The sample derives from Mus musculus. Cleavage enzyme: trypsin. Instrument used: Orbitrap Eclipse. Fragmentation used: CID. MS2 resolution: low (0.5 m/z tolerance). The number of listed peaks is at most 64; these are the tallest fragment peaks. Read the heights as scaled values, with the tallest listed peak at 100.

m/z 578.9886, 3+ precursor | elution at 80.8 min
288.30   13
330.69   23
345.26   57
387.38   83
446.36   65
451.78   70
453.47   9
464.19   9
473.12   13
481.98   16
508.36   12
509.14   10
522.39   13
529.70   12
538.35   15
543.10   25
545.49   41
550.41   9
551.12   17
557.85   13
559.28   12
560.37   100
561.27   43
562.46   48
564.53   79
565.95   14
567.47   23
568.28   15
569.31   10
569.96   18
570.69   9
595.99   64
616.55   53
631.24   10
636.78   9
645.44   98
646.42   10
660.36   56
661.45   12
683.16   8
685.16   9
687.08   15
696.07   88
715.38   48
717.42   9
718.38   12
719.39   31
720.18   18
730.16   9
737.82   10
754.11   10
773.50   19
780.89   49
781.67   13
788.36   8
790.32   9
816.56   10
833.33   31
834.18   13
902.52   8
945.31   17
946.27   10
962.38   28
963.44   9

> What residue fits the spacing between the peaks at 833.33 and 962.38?
The peaks are 129.05 apart, matching glutamate (E) with residue mass 129.04.

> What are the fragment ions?
288.30: y2 +IR
345.26: y3 +G
446.36: y4 +T
545.49: y5 +V
616.55: y6 +A
719.39: y7 +C
833.33: y8 +N
962.38: y9 +E
481.98: y9++
538.35: y10++ +I
660.36: b4
773.50: b5 +I
902.52: b6 +E
560.37: b8++ +NC
595.99: b9++ +A
645.44: b10++ +V
696.07: b11++ +T
780.89: b13++ +GI
715.38: b12-H2O++
661.45: b4 13C
834.18: y8 13C
963.44: y9 13C

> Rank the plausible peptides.
1. [+304.2071]-GAQVIENCAVTGIR [99%]